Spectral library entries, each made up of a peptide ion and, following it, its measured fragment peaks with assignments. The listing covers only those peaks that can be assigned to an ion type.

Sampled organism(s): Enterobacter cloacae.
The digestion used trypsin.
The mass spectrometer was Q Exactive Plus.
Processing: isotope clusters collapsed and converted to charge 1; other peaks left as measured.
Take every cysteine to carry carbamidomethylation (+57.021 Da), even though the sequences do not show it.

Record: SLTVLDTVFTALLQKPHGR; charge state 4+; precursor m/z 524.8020
157.13, 2 (int AL-CO)
173.09, 3 (int TA)
173.13, 100 (a2)
175.12, 2 (y1)
183.11, 3 (b2-H2O)
185.13, 2 (int AL)
201.12, 30 (b2)
217.08, 2 (int DT)
221.13, 3 (int FT-CO)
229.12, 4 (int LD)
231.11, 4 (int FT-H2O)
232.14, 4 (y2)
242.15, 3 (int LQ)
249.12, 2 (int FT)
284.16, 8 (b3-H2O)
286.18, 5 (int TAL)
302.15, 2 (int FTA-H2O)
302.17, 2 (b3)
312.16, 5 (int LDT-H2O)
320.16, 3 (int FTA)
330.17, 5 (int LDT)
355.23, 3 (int LLQ)
369.20, 2 (y3)
383.23, 10 (b4-H2O)
401.24, 3 (b4)
429.23, 4 (int TVLD)
433.25, 3 (int FTAL)
466.25, 46 (y4)
496.32, 3 (b5-H2O)
594.35, 20 (y5)
611.34, 4 (b6-H2O)
705.38, 3 (y6-NH3)
712.39, 7 (b7-H2O)
722.41, 28 (y6)
811.46, 5 (b8-H2O)
835.49, 35 (y7)
839.98, 3 (y15-NH3 2+)
948.58, 30 (y8)
1019.61, 34 (y9)
1120.66, 42 (y10)
1249.72, 10 (y11-H2O)
1267.73, 56 (y11)
1348.80, 2 (y12-H2O)
1366.80, 9 (y12)
1467.85, 10 (y13)
1564.86, 4 (y14-H2O)
1582.87, 19 (y14)
1695.96, 24 (y15)
Confidence: very strong, 99%